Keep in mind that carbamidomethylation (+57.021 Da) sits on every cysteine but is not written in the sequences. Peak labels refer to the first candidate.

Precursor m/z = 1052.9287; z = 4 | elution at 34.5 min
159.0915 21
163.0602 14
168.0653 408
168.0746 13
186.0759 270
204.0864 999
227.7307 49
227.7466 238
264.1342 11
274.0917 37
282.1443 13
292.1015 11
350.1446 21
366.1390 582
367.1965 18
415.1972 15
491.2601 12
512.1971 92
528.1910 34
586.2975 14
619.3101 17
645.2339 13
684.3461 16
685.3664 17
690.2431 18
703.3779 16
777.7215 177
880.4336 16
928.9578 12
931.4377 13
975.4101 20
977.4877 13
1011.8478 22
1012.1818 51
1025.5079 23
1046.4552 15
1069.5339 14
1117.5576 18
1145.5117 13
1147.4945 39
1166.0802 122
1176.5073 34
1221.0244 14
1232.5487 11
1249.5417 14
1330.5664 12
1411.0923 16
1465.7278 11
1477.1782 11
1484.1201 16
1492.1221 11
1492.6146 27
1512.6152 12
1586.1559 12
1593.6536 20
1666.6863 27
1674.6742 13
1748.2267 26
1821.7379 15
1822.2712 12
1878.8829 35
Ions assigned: y3 +GYK = 367.1965; y8 = 975.4101; y10 +GL = 1145.5117; y11 +S = 1232.5487; b3 +LDW = 415.1972; HexNAc-2H2O oxonium = 168.0653; HexNAc-H2O oxonium = 186.0759; HexNAc oxonium = 204.0864; HexHexNAc oxonium = 366.1390; HexHexNAcFuc oxonium = 512.1971; Hex2HexNAc oxonium = 528.1910; Y1^2+ = 1147.4945; Y4^2+ = 1411.0923; Y5^2+ = 1492.1221; W immonium = 159.0915; Y5^2+ isotope = 1492.6146
Best match: LDWLGNCSGLNDESYGYK carrying about 2118 Da of N-glycan of unsettled composition
Match probability: 90%
Neutral mass: 4207.686 Da

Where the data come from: Peptides were produced with trypsin as the protease. Fragmentation technique: HCD.